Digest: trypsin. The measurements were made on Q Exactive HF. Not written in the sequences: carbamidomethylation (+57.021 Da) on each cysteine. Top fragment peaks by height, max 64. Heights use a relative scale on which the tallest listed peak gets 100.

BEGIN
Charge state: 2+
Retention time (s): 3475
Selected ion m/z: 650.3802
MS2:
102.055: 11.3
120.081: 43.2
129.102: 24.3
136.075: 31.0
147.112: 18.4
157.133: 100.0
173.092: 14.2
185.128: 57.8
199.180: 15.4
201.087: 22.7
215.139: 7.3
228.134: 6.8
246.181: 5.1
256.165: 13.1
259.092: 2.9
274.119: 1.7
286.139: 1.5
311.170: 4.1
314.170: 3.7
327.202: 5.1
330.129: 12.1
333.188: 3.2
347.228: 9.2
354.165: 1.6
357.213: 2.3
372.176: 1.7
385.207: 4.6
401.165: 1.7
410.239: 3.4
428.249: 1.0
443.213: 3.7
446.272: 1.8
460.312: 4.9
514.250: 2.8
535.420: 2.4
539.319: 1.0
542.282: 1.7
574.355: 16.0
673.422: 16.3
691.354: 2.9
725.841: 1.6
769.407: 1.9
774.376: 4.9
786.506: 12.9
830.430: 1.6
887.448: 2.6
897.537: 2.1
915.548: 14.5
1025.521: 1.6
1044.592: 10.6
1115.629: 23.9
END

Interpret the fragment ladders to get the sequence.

Since the precursor at m/z 650.3802 has charge 2+, its neutral mass is 1298.746 Da.

y ladder as read from the C-terminus, with water plus a proton (19.018) as the base:
y1 147.112: +128.094 = K
y2 246.181: +99.069 = V
y3 347.228: +101.047 = T
y4 460.312: +113.084 = L/I
y5 574.355: +114.043 = N
y6 673.422: +99.067 = V
y7 786.506: +113.084 = L/I
y8 915.548: +129.042 = E
y9 1044.592: +129.044 = E
y10 1115.629: +71.037 = A
Whole peptide (MH+) minus the last y ion: 184.12 = perhaps A + L/I (order unknown)

The b series goes from the N-terminus, and its starting value is a proton (1.007):
b2 185.128: +184.121 = perhaps A + L/I (order unknown)
b3 256.165: +71.037 = A
b4 385.207: +129.042 = E
b5 514.250: +129.043 = E

That gives <184.121>AEELVNLTVK; these steps do not settle the rest. L = Leu or Ile.

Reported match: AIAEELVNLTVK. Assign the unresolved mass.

Gap 184.121 -> AI (184.121)
Its calculated mass is 1298.745 Da, and the precursor gives 1298.746.

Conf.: very high
What each peak is:
157.133 a_2
185.128 b_2
129.102 y_1-H2O
1115.629 y_10
201.087 AE internal
147.112 y_1
673.422 y_6
574.355 y_5
915.548 y_8
173.092 AE-CO internal
256.165 b_3
786.506 y_7
330.129 AEE internal
102.055 imm(E)
1044.592 y_9
347.228 y_3
215.139 LT internal
228.134 NL internal
246.181 y_2
327.202 LVN internal
460.312 y_4
385.207 b_4
314.170 IAE internal
443.213 IAEE internal
259.092 EE internal
514.250 b_5
357.213 a_4
897.537 y_8-H2O
372.176 EEL internal
354.165 EEL-H2O internal
428.249 VNLT internal